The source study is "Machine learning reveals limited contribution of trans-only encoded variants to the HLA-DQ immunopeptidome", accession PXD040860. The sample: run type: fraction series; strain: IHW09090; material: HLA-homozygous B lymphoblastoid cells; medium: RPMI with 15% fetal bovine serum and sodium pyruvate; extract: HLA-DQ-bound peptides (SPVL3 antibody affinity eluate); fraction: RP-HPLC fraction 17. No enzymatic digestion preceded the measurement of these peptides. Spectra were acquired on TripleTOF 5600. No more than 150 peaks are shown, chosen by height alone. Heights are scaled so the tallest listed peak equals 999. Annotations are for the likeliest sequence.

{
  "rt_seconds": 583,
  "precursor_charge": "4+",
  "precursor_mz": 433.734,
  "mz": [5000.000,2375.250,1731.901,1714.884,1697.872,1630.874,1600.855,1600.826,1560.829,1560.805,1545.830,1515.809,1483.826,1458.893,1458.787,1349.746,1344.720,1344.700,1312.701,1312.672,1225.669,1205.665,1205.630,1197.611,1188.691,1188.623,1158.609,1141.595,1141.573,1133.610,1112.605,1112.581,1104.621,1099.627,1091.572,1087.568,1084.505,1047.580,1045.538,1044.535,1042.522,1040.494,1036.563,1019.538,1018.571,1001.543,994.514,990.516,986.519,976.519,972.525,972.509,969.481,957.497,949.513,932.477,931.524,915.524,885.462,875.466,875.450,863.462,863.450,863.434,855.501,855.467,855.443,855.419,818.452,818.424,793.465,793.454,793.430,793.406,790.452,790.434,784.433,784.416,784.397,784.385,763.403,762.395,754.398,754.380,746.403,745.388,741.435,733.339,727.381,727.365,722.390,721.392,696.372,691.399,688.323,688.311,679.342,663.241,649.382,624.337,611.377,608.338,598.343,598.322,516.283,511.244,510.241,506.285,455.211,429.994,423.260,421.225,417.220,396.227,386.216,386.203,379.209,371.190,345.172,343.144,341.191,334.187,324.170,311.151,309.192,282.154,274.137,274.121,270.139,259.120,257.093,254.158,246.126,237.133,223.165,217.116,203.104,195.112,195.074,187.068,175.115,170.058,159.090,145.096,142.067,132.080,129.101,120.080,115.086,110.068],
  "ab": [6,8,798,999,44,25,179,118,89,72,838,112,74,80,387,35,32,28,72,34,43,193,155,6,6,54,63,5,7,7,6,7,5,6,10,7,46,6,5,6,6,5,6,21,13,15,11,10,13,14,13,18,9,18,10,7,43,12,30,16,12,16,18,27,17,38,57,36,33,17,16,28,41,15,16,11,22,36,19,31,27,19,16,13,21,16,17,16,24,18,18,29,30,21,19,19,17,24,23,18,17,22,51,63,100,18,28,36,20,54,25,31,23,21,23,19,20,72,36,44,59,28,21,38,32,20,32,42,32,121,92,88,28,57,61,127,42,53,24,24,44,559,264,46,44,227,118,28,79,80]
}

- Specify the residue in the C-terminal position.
  Threonine [T].

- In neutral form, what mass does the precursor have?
  1730.907 Da, the result of (m/z minus 1.00728) times 4.

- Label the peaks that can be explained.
  217.12,y2+
274.14,y3+
371.19,y4+
598.32,y6+
727.38,y7+
784.40,y8+
855.44,y9+
506.29,y10++
1205.67,y12+
341.19,y13++++
1545.83,y15+
274.12,b2+
624.34,b5+
721.39,b6+
1205.63,b11+
1458.79,b13+
1515.81,b14+
994.51,y10-NH3+
1091.57,y11-NH3+
1188.62,y12-NH3+
1344.72,y13-NH3+
510.24,b4-NH3+
1344.70,b12-NH3+
246.13,a2+
159.09,imm. W
511.24,b4-NH3+ isotope
722.39,b6+ isotope

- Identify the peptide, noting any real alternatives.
  WSPRPPRAGEARPGPT (almost certain, 99%)